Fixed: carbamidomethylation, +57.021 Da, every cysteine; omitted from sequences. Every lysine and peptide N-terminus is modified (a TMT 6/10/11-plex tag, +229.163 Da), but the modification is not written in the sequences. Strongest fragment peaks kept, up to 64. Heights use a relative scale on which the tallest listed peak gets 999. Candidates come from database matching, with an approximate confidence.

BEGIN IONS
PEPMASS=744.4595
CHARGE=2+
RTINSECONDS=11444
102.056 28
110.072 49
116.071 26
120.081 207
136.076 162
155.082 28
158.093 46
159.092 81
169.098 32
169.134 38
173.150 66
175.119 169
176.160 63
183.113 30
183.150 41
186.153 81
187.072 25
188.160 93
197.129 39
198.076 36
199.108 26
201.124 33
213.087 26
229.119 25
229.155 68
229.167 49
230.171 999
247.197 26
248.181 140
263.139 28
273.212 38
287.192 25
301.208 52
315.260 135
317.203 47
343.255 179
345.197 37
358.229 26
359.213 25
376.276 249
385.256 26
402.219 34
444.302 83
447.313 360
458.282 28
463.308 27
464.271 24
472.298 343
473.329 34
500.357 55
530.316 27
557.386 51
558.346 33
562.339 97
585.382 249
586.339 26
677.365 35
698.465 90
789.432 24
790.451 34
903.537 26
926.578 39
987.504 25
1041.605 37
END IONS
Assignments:
230.171 tag ion
447.313 y2+
472.298 b2+
376.276 y1+
585.382 b3+
343.255 b1+
315.260 a1+
562.339 y3+
698.465 b4+
444.302 a2+
557.386 a3+
926.578 b6+
1041.605 b7+
677.365 y4+
790.451 y5+
102.056 Imm-E
903.537 y6+
Sequence: LELIIDDAK [0.99]
PTMs: only the fixed ones
Chemical formula: C62[13C]8H120N12[15N]2O20
Intensity explained: 56%
Backbone bonds with an ion: 8 of 8
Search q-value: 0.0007
Order not fixed by the main ion series: none

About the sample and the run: Sample: Emiliania huxleyi. Proteolysis was carried out with trypsin. Recorded with HCD fragmentation (instrument: Q Exactive HF).